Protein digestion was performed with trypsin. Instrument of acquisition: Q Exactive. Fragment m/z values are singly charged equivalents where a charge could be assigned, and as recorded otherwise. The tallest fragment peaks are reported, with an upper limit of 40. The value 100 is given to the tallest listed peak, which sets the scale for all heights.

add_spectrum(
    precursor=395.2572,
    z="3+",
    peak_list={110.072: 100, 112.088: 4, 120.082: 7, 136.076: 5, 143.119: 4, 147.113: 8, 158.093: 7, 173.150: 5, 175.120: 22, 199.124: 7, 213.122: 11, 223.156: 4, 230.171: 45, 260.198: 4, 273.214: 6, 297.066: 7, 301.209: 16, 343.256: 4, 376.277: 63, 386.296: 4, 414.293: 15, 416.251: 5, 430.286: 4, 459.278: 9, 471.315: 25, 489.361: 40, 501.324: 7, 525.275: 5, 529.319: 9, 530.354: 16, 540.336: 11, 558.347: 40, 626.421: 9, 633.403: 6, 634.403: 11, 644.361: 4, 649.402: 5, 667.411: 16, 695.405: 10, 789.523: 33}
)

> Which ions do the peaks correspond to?
110.072,immonium H
230.171,cleaved tag
273.214,a(1)
301.209,b(1)
376.277,y(1)
386.296,a(2)
414.293,b(2)
471.315,b(3)
489.361,y(2)
530.354,a(4)
540.336,b(4)-H2O
558.347,b(4)
626.421,y(3)
667.411,a(5)
695.405,b(5)

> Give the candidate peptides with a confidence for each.
(tmt)-ALGSHIK(tmt), probability 99%